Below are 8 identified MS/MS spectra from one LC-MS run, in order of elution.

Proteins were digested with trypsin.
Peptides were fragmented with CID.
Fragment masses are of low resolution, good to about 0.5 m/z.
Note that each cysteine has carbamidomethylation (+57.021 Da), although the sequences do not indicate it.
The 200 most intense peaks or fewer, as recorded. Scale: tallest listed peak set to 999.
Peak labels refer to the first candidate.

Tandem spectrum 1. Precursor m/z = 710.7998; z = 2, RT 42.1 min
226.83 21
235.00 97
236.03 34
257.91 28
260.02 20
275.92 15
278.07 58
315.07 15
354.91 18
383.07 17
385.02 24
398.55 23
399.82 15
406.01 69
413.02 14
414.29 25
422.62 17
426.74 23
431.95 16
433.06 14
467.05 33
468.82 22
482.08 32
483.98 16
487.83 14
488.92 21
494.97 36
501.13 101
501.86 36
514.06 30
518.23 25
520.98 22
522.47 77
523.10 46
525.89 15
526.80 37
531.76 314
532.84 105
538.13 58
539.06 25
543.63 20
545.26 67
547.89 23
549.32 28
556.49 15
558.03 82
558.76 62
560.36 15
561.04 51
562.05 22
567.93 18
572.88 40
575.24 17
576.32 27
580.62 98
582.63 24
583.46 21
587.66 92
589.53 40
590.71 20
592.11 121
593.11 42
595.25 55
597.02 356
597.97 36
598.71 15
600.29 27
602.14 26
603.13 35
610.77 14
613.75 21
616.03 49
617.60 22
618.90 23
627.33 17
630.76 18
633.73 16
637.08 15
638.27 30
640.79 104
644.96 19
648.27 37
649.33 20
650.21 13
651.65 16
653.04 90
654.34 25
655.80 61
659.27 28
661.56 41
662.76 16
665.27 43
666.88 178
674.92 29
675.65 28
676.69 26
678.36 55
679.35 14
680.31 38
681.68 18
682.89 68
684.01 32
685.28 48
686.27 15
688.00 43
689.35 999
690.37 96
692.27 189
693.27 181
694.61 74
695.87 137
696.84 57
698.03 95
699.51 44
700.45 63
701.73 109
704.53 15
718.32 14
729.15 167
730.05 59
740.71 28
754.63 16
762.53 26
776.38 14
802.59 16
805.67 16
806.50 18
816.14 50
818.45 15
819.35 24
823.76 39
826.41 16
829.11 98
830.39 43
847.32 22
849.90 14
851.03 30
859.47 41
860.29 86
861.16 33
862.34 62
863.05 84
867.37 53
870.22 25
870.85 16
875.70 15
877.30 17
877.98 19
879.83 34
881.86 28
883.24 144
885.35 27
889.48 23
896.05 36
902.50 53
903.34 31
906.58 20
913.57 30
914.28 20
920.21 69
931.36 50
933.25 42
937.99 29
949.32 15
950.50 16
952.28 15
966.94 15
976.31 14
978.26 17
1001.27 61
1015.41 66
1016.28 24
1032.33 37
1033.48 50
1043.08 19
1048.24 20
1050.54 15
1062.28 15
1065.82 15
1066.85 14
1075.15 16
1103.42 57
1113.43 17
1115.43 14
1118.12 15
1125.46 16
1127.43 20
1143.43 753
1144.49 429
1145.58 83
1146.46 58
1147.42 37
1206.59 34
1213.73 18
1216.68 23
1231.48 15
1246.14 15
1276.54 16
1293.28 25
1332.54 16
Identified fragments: 406.01 (y(3)); 592.11 (y(4)); 729.15 (y(5)); 860.29 (y(6)); 931.36 (y(7)); 1032.33 (y(8)); 597.02 (y(9)^2); 561.04 (b(5)); 692.27 (b(6)); 829.11 (b(7)); 587.66 (y(9)-18^2); 701.73 (precursor-18^2); 562.05 (b(5)+i); 593.11 (y(4)+i); 730.05 (y(5)+i); 861.16 (y(6)+i)
Best hit: LDCTAMHWACR
How sure: probable
Elemental formula: C58H89N19O17S3; Theoretical neutral mass: 1419.5846 Da; Precursor error: +0.3 ppm; Intensity explained: 15%; Bond coverage: 7 of 10; Observed mass: 1419.585 Da

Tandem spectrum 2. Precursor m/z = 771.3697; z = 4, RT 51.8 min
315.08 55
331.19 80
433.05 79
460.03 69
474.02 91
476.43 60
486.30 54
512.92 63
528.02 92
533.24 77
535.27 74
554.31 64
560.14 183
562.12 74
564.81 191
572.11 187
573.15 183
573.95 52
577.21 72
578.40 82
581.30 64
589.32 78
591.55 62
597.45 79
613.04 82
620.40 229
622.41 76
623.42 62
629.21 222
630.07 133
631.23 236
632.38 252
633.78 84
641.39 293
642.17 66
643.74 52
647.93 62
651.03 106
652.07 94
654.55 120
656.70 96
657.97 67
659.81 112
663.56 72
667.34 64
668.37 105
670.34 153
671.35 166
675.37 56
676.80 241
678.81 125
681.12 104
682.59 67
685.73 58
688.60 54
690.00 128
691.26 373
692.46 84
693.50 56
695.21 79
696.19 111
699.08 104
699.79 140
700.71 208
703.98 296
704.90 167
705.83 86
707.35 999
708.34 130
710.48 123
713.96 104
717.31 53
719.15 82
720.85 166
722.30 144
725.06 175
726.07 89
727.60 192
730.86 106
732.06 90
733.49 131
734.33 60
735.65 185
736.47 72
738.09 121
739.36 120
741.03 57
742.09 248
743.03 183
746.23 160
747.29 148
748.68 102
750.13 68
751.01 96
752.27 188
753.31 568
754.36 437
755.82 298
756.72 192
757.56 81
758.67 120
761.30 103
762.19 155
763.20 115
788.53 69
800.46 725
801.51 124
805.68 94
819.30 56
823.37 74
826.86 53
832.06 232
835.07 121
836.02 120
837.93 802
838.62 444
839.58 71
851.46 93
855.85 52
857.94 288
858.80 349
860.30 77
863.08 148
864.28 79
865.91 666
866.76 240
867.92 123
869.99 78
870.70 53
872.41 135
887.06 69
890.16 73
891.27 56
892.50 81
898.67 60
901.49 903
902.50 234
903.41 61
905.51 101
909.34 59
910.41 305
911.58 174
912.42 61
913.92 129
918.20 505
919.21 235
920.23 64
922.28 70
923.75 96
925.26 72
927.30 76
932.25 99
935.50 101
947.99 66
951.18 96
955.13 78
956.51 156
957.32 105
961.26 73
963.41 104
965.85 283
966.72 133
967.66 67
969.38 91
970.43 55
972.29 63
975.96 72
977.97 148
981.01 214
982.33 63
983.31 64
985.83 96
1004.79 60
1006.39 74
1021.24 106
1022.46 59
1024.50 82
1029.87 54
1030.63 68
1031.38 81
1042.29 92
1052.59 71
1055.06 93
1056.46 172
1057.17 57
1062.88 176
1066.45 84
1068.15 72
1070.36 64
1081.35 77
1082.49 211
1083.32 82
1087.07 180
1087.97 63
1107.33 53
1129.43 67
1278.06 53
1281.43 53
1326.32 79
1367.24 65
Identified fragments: 707.35 (y(13)^2); 800.46 (y(15)^2); 865.91 (y(16)^2); 901.49 (y(17)^2); 965.85 (y(18)^2); 1087.07 (y(20)^2); 837.93 (y(23)^3); 918.20 (y(26)^3); 331.19 (b(3)); 910.41 (b(9)); 1024.50 (b(10)); 977.97 (b(19)^2); 892.50 (b(9)-18 or y(17)-18^2); 911.58 (b(9)+i)
Best hit: SKDPGSPQLNQEAMADGVEGTPWSAEKPR
How sure: confident
Elemental formula: C130H204N38O47S; Theoretical neutral mass: 3081.4462 Da; Precursor error: +1.1 ppm; Intensity explained: 21%; Bond coverage: 10 of 28; Observed mass: 3081.450 Da

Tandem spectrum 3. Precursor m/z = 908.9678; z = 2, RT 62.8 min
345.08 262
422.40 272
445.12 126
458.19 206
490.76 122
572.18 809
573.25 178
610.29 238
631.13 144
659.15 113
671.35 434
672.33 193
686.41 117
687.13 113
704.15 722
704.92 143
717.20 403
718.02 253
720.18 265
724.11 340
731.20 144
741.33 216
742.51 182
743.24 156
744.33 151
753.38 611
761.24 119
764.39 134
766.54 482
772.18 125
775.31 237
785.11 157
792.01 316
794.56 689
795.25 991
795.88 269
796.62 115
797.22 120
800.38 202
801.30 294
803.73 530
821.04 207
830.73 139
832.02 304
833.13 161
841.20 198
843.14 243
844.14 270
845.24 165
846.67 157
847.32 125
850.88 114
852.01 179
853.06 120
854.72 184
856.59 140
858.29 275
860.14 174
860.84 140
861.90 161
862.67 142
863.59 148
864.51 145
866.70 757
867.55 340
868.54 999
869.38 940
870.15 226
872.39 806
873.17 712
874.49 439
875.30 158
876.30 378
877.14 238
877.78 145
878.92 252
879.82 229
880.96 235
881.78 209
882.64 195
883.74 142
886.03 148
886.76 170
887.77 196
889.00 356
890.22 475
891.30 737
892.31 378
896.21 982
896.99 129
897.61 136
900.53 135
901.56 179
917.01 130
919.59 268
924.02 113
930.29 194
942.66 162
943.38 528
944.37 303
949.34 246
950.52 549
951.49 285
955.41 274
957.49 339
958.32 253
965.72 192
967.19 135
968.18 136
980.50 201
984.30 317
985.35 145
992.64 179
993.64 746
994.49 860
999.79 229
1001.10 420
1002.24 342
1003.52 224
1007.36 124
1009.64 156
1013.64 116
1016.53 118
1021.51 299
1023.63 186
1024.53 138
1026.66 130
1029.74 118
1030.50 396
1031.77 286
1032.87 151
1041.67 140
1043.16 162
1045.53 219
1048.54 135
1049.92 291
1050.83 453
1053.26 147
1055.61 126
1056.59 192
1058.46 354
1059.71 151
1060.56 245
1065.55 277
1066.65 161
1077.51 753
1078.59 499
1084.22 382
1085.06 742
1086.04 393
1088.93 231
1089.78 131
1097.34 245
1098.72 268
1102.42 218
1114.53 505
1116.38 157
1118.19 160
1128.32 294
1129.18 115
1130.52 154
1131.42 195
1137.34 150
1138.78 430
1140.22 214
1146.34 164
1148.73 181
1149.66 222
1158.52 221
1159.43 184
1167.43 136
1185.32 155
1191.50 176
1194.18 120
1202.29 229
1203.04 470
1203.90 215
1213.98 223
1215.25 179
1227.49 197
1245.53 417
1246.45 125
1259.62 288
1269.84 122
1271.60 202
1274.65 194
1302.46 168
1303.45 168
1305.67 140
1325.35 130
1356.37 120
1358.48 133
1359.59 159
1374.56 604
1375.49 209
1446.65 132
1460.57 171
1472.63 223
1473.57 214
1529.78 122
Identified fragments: 345.08 (y(3)); 458.19 (y(4)); 572.18 (y(6)); 671.35 (y(7)); 800.38 (y(8)); 901.56 (y(9)); 1030.50 (y(10)); 1158.52 (y(11)); 1259.62 (y(12)); 1374.56 (y(13)); 1245.53 (b(11)); 1302.46 (b(12)); 1359.59 (b(13)); 1472.63 (b(14)); 1529.78 (b(15)); 573.25 (y(6)+i); 672.33 (y(7)+i); 1159.43 (y(11)+i); 1246.45 (b(11)+i); 1303.45 (b(12)+i); 1375.49 (y(13)+i); 1473.57 (b(14)+i)
Best hit: SEILDTQETEVGGLGLR
How sure: probable
Elemental formula: C76H129N21O30; Theoretical neutral mass: 1815.9214 Da; Precursor error: -0.2 ppm; Intensity explained: 11%; Bond coverage: 12 of 16; Observed mass: 1815.921 Da

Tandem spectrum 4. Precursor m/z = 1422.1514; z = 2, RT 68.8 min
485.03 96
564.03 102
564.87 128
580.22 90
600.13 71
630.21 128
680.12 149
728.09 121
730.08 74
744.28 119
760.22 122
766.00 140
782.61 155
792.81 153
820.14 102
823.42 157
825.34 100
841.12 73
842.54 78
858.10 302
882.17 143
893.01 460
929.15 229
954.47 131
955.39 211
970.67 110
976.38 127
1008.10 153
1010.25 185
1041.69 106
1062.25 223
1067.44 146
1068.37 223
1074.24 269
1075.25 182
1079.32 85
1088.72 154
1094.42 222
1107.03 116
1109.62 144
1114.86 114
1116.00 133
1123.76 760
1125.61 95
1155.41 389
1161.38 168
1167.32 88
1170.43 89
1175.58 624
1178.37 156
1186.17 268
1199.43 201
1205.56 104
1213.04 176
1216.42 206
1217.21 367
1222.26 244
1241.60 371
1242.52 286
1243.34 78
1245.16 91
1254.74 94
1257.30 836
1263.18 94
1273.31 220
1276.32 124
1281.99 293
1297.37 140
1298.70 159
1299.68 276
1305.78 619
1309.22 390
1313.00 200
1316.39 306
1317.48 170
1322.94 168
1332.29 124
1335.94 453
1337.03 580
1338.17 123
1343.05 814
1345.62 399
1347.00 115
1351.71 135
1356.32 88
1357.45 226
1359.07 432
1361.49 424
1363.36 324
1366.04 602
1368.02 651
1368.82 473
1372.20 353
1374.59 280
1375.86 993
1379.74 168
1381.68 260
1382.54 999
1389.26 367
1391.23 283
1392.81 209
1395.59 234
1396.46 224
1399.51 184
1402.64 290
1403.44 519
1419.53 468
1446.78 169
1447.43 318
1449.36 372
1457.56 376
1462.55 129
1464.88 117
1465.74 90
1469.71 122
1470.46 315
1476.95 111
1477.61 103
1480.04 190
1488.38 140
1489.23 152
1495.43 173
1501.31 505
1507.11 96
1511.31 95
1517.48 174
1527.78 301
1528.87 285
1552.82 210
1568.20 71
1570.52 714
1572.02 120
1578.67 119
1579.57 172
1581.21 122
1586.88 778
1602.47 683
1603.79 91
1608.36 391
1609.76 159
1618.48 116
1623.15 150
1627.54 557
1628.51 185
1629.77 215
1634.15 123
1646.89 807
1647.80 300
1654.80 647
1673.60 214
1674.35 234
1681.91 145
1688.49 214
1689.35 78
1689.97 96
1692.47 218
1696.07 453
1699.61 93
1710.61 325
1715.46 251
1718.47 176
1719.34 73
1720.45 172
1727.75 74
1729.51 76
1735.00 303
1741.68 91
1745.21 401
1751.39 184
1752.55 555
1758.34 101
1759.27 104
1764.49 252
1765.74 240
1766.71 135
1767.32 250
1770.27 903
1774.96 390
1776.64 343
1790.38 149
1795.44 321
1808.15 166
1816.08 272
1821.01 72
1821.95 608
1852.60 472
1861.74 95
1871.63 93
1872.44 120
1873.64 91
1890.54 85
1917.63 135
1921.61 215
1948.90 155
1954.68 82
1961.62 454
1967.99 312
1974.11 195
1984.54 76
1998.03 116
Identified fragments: 728.09 (y(6)); 841.12 (y(7)); 954.47 (y(8)); 1067.44 (y(9)); 1241.60 (y(11)); 1356.32 (y(12)); 1457.56 (y(13)); 1570.52 (y(14)); 1627.54 (y(15)); 1764.49 (y(16)); 1175.58 (y(21)^2); 1335.94 (y(24)^2); 1079.32 (b(10)); 1216.42 (b(11)); 1273.31 (b(12)); 1602.47 (b(15)); 1776.64 (b(17)); 1871.63 (b(18)-18); 1984.54 (b(19)-18); 1242.52 (y(11)+i); 1628.51 (y(15)+i); 1872.44 (b(18)-18+i)
Best hit: TASAYDYGYSHGLTDSSLLLEDYSSK
How sure: probable
Elemental formula: C125H183N29O47; Theoretical neutral mass: 2842.2821 Da; Precursor error: +2.2 ppm; Intensity explained: 13%; Bond coverage: 12 of 25; Observed mass: 2842.288 Da

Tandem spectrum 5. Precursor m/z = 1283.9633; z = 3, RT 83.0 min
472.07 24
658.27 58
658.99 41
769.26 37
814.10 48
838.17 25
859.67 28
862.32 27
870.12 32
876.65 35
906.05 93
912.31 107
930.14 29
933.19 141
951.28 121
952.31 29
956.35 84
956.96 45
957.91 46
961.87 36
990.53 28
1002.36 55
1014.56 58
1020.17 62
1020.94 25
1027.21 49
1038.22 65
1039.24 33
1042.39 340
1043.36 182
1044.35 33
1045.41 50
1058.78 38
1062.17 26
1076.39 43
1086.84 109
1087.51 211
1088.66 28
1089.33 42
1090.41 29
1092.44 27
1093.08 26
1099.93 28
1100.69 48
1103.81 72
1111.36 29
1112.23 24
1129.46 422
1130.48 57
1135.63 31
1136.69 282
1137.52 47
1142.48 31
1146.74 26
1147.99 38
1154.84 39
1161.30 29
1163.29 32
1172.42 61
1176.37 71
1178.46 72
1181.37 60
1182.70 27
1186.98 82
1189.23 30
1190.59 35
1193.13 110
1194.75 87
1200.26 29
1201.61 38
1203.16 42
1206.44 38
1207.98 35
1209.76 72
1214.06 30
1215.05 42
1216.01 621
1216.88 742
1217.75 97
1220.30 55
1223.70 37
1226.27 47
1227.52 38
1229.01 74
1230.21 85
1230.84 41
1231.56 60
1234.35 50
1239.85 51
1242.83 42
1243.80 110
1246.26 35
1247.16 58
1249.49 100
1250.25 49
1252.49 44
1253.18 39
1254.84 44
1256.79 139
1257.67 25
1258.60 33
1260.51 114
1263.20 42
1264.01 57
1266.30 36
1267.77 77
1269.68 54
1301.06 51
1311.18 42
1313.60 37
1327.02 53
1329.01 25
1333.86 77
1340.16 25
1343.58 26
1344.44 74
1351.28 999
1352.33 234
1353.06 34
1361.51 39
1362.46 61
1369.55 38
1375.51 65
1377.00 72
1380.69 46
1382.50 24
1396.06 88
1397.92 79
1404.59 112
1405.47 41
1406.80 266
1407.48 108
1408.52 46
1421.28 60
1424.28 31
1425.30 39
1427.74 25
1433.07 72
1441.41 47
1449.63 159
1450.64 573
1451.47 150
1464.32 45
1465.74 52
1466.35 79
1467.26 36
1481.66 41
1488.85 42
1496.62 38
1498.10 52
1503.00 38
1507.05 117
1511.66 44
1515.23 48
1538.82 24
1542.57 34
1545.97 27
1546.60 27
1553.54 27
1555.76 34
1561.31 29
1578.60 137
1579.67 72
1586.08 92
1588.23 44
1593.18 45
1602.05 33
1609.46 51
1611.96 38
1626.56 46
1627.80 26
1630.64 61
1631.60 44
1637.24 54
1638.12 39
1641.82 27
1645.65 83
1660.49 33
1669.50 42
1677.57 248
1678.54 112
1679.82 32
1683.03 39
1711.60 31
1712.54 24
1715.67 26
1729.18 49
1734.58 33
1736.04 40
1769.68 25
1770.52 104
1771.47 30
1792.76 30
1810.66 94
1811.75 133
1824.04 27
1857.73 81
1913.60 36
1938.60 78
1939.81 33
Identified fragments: 658.27 (y(6)); 1042.39 (y(9)); 1129.46 (y(10)); 1313.60 (y(12)); 1810.66 (y(17)); 906.05 (y(17)^2); 956.35 (y(18)^2); 1087.51 (y(21)^2); 1136.69 (y(22)^2); 1193.13 (y(23)^2); 1406.80 (y(28)^2); 1450.64 (y(29)^2); 1507.05 (y(30)^2); 1586.08 (y(32)^2); 838.17 (b(9)); 951.28 (b(10)); 1578.60 (b(17)); 1677.57 (b(18)); 1404.59 (b(30)^2); 1645.65 (b(34)^2); 1792.76 (y(17)-18); 1260.51 (b(27)-18^2 or b(27)-17^2); 1396.06 (b(30)-18^2 or b(30)-17^2); 952.31 (b(10)+i); 1043.36 (y(9)+i); 1130.48 (y(10)+i); 1579.67 (b(17)+i); 1678.54 (b(18)+i)
Best hit: FSGETSASALSPTSAAIVGGFTPSPSEAISPWTPSPTEK
How sure: probable
Elemental formula: C171H261N41O60; Theoretical neutral mass: 3848.8632 Da; Precursor error: +1.3 ppm; Intensity explained: 28%; Bond coverage: 14 of 38; Observed mass: 3848.868 Da

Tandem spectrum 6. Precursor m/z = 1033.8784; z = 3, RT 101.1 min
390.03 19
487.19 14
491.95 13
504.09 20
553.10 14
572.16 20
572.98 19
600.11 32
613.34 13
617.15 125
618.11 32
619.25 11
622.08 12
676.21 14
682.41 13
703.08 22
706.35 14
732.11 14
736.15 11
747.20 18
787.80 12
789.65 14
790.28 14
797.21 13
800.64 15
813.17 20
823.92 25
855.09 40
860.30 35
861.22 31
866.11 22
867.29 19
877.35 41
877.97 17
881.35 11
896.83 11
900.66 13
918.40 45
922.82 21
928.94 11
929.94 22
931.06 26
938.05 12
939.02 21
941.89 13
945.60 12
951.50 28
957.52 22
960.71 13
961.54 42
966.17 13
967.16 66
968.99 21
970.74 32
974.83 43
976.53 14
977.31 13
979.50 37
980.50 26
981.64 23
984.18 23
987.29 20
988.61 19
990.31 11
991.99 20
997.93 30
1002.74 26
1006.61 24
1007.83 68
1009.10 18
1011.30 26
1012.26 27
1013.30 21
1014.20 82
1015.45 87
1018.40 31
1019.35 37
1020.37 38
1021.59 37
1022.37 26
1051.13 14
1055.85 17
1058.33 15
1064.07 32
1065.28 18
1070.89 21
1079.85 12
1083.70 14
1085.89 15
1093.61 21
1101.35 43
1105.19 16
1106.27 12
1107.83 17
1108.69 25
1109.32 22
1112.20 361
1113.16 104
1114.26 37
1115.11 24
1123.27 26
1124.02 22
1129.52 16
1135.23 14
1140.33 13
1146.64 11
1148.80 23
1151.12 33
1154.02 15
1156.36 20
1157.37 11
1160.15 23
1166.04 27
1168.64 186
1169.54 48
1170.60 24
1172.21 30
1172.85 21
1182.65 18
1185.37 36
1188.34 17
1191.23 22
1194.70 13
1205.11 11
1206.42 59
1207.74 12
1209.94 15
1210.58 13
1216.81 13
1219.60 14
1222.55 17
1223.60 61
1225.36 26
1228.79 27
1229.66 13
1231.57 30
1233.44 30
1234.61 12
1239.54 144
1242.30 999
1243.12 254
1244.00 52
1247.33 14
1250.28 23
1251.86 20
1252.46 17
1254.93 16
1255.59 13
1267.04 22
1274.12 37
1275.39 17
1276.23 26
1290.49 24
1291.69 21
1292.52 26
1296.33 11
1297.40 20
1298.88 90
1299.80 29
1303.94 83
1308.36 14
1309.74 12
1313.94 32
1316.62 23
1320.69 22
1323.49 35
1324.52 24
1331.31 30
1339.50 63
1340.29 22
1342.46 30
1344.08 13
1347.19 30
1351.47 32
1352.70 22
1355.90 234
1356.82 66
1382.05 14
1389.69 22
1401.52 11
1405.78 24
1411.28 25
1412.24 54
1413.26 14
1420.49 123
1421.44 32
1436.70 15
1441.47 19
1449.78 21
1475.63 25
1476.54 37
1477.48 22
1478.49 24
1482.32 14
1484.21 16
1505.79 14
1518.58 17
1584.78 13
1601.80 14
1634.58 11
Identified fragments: 918.40 (y(8)); 1112.20 (y(20)^2); 1168.64 (y(21)^2); 1242.30 (y(22)^2); 1298.88 (y(23)^2); 1355.90 (y(24)^2); 504.09 (b(4)); 617.15 (b(5)); 877.35 (b(7)); 1014.20 (y(18)^2 or b(18)-18^2); 618.11 (b(5)+i)
Best hit: M[Oxidation]LENIFLPVFEATINPQAHPDLSVFLK
How sure: confident
Elemental formula: C145H223N33O40S; Theoretical neutral mass: 3098.6151 Da; Precursor error: -0.6 ppm; Intensity explained: 31%; Bond coverage: 6 of 26; Observed mass: 3098.613 Da

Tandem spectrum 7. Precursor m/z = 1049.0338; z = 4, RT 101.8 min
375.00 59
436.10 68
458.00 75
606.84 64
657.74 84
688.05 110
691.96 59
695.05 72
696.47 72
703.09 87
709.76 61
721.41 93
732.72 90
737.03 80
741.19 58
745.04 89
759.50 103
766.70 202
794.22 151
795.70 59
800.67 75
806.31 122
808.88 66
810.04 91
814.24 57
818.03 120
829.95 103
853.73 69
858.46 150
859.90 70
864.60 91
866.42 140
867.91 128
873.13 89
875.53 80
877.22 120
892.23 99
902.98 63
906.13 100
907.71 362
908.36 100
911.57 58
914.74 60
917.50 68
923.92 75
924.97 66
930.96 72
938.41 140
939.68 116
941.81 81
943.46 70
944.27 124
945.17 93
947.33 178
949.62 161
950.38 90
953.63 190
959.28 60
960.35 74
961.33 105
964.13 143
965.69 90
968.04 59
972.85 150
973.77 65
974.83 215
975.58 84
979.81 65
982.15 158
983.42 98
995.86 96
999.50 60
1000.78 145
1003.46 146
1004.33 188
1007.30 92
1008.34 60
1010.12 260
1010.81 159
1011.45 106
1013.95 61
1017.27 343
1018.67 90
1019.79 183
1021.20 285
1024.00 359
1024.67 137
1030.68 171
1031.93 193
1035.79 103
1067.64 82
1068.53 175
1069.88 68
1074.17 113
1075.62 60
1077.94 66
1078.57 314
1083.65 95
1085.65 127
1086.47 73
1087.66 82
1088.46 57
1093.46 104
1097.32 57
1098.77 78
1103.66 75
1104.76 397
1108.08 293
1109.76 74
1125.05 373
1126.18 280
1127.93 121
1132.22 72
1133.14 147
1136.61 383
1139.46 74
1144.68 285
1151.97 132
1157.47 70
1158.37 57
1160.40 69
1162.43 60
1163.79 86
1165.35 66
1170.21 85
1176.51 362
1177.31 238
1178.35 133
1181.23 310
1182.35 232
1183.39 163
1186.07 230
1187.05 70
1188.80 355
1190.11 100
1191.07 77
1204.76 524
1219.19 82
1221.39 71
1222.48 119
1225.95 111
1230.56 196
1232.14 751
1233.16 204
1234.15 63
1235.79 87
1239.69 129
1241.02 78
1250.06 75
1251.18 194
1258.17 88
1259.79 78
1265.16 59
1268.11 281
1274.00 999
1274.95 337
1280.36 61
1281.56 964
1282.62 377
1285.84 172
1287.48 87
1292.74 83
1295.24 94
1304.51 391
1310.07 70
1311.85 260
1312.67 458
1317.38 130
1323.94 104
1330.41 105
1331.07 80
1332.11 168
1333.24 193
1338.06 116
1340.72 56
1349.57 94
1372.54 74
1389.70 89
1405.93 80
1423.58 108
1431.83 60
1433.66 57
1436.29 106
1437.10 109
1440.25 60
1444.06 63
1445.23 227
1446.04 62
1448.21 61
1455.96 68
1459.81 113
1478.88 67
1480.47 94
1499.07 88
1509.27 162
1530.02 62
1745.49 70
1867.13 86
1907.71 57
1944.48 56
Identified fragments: 1176.51 (y(10)); 1304.51 (y(11)); 1017.27 (y(17)^2); 1067.64 (y(18)^2); 1125.05 (y(19)^2); 1181.23 (y(20)^2); 1232.14 (y(21)^2); 1281.56 (y(22)^2); 1331.07 (y(23)^2); 1078.57 (y(27)^3); 1274.00 (y(33)^3); 960.35 (b(9)); 1030.68 (b(18)^2); 1239.69 (b(21)^2); 1332.11 (b(23)^2); 1445.23 (b(25)^2); 1509.27 (b(26)^2); 1177.31 (y(10)+i)
Best hit: M[Oxidation]LLADQGQSWKEEVVTIDTWMQGLLKPTCLYGQLPK
How sure: confident
Elemental formula: C188H298N46O56S3; Theoretical neutral mass: 4192.1047 Da; Precursor error: +0.3 ppm; Intensity explained: 22%; Bond coverage: 13 of 35; Observed mass: 4192.106 Da

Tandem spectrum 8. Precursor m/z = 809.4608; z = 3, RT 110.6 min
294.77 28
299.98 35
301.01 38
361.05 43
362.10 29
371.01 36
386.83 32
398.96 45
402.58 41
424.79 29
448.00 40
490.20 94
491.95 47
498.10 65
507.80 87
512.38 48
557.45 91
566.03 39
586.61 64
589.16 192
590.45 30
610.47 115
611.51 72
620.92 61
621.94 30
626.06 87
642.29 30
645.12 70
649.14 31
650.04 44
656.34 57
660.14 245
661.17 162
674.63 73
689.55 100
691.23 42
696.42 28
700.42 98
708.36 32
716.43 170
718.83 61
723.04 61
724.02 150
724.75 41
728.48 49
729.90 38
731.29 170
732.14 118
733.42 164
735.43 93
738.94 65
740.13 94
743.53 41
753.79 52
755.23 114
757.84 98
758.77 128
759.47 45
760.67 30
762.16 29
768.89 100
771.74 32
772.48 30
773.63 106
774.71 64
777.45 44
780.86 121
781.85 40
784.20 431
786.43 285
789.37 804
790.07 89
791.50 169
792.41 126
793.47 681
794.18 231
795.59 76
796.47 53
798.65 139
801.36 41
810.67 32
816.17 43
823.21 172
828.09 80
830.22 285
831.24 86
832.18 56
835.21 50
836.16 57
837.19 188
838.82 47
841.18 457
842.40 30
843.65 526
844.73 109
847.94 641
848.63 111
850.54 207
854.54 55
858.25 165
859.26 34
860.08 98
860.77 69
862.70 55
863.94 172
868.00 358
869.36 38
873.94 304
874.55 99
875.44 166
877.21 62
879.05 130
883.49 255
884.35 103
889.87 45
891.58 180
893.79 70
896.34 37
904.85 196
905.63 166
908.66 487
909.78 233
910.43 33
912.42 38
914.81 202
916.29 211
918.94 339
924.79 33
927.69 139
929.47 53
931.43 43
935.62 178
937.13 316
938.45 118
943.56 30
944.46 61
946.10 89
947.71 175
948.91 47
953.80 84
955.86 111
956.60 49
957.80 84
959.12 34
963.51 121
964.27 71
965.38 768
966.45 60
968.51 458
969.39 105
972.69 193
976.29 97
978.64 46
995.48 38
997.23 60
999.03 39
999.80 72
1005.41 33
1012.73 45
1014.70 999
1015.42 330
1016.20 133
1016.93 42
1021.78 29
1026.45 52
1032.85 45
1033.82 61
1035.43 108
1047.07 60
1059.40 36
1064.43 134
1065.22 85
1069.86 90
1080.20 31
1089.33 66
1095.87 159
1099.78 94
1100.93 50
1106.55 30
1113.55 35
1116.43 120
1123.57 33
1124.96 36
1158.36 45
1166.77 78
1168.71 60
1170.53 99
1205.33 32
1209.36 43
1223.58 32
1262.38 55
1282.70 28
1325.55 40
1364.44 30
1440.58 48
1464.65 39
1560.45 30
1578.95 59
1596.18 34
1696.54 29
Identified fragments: 660.14 (y(11)^2); 757.84 (y(13)^2); 793.47 (y(14)^2); 843.65 (y(15)^2); 908.66 (y(16)^2); 965.38 (y(17)^2); 1014.70 (y(18)^2); 1064.43 (y(19)^2); 1099.78 (y(20)^2); 912.42 (b(9)); 868.00 (b(17)^2)
Best hit: DLAVVLETAPVLTALDIFVDRR
How sure: probable
Elemental formula: C110H184N28O33; Theoretical neutral mass: 2425.3581 Da; Precursor error: +1.0 ppm; Intensity explained: 19%; Bond coverage: 10 of 21; Observed mass: 2425.361 Da